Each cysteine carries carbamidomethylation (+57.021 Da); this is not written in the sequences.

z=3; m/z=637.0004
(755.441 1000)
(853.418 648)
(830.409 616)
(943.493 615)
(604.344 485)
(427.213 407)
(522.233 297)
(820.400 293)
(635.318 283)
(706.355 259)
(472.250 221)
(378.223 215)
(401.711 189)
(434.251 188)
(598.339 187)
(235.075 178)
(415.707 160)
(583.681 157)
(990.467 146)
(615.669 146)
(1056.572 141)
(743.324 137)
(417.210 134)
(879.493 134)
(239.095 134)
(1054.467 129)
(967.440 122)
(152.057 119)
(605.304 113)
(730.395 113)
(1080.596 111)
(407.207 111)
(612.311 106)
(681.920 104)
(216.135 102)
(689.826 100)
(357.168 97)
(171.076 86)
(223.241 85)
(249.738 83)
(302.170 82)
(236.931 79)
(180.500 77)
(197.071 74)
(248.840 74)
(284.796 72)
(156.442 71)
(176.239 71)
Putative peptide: no reliable match

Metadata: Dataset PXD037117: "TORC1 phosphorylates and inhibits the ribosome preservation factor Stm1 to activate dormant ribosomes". The study's record names Saccharomyces cerevisiae and Homo sapiens. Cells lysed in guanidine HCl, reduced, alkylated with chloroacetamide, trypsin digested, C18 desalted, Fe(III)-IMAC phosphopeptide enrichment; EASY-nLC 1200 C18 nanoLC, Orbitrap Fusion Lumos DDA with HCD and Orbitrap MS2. The sample: extract: phosphopeptides (Fe(III)-IMAC enrichment). Data were collected on Orbitrap Fusion Lumos.